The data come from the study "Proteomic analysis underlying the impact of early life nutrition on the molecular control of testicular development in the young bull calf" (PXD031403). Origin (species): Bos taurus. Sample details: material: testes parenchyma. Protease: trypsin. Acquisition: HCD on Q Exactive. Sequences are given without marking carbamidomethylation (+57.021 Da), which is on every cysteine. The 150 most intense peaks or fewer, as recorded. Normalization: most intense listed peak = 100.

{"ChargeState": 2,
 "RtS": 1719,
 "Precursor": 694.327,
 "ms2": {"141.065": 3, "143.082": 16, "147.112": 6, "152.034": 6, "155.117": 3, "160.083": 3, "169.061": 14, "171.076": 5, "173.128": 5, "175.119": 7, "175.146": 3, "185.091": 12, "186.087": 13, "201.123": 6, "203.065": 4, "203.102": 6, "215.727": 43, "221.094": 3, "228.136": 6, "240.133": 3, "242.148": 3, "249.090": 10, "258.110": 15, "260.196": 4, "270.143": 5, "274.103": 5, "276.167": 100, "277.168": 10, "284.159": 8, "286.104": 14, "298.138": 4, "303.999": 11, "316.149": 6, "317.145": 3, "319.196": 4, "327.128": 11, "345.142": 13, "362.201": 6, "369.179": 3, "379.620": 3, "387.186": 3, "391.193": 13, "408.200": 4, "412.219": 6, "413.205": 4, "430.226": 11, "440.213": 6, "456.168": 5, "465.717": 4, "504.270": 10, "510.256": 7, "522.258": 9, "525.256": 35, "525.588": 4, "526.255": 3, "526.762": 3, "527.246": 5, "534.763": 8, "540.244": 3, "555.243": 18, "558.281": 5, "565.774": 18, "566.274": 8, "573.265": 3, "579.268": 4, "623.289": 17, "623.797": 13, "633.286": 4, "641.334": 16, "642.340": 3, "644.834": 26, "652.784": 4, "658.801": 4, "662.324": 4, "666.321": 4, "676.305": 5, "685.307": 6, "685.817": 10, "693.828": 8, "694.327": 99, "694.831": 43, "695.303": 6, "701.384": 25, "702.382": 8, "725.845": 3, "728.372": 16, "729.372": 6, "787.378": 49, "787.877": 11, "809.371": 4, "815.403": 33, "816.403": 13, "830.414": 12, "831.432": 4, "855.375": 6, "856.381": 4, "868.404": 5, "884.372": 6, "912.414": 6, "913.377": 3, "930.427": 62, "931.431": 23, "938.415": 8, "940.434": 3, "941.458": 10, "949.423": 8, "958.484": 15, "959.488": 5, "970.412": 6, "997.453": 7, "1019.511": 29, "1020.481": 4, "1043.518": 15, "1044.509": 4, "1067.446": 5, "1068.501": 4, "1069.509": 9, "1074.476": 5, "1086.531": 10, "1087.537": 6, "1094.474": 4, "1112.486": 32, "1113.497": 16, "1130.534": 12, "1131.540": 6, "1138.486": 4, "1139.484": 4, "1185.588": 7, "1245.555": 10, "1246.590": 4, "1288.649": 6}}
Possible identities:
1. AADSLDSSHLDTR - very strong
Mods: none | Molecular formula: C55H90N18O24 | Calculated monoisotopic mass: 1386.6375 Da | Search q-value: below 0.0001 | Protein match: TP53-binding protein 1 (TP53BP1, E1BDS6) | Taxon: Bos taurus | Order not shown by the fragments: none
Labelled peaks:
m/z 143.082: b2+
m/z 173.128: SL-CO internal
m/z 175.119: y1+
m/z 201.123: SL internal
m/z 203.065: DS internal
m/z 258.110: b3+
m/z 274.103: ADS internal
m/z 276.167: y2+
m/z 277.168: y2+ 13C
m/z 298.138: DSL-H2O internal
m/z 316.149: DSL internal
m/z 317.145: a4+
m/z 327.128: b4-H2O+
m/z 345.142: b4+
m/z 387.186: ADSL internal
m/z 391.193: y3+
m/z 408.200: y7++
m/z 440.213: b5-H2O+
m/z 465.717: y8++
m/z 504.270: y4+
m/z 522.258: y9++
m/z 555.243: b6-H2O+
m/z 565.774: y10++
m/z 566.274: y10++ 13C
m/z 623.289: y11++
m/z 641.334: y5+
m/z 642.340: y5+ 13C
m/z 658.801: y12++
m/z 685.307: precursor-H2O++
m/z 685.817: precursor-NH3++
m/z 694.327: precursor++
m/z 694.831: precursor++ 13C
m/z 728.372: y6+
m/z 729.372: y6+ 13C
m/z 815.403: y7+
m/z 816.403: y7+ 13C
m/z 856.381: a9+
m/z 884.372: b9+
m/z 912.414: y8-H2O+
m/z 930.427: y8+
m/z 931.431: y8+ 13C
m/z 997.453: b10+
m/z 1043.518: y9+
m/z 1094.474: b11-H2O+
m/z 1112.486: b11+
m/z 1113.497: b11+ 13C
m/z 1130.534: y10+
m/z 1131.540: y10+ 13C
m/z 1245.555: y11+
Probably mixed in: TTVQQEPLESGAK, 2+, precursor 694.36. Ions: y1+ 147.112, b2+ 203.102, y4+ 362.201, b4+ 430.226, y7+ 701.384, y9+ 958.484